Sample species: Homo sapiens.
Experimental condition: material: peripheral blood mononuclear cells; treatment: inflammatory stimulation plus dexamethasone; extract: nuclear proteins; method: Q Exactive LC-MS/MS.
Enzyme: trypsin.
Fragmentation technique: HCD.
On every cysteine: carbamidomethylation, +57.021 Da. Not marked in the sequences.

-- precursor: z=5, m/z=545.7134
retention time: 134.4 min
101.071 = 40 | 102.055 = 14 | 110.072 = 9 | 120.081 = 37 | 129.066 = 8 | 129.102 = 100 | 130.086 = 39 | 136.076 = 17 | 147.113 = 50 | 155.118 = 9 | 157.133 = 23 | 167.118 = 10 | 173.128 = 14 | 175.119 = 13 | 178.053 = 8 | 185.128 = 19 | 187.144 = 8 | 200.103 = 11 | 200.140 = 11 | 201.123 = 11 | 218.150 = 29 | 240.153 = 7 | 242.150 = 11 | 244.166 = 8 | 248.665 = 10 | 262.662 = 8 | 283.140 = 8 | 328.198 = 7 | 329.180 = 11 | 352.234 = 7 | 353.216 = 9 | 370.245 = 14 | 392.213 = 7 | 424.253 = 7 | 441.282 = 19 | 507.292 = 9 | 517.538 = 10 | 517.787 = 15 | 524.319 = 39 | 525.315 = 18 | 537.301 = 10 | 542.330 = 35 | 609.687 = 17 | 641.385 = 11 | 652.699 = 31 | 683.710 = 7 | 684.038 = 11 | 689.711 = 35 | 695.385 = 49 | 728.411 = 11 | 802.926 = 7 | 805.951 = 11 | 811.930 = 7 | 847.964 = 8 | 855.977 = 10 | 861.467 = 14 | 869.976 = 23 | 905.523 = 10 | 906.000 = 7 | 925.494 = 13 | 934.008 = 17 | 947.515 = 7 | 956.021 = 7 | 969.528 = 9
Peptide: KLQATVQELQKRLDRLEETVQAK - fairly high, 90%
Modifications: none; Chemical formula: C117H206N36O38; Precursor error: +0.5 ppm; Source protein: Coronin-1A (CORO1A, P31146); Position in protein: 439-461; Protein's organism: Homo sapiens; Order not fixed by the main ion series: K1-Q3, L9-D14, R15-Q21
Ions assigned:
147.11 y1 +K
218.15 y2 +A
537.30 y9^2+
609.69 y15^3+
652.70 y16^3+ +E
695.39 y17^3+ +Q
728.41 y18^3+ +V
370.25 b3 +KLQ
441.28 b4 +A
542.33 b5 +T
129.10 y1-H2O
130.09 y1-NH3
200.14 y2-H2O
201.12 y2-NH3
328.20 y3-H2O
329.18 y3-NH3
352.23 b3-H2O
353.22 b3-NH3
424.25 b4-NH3
524.32 b5-H2O
262.66 b5-H2O^2+
101.07 imm Q
102.06 imm E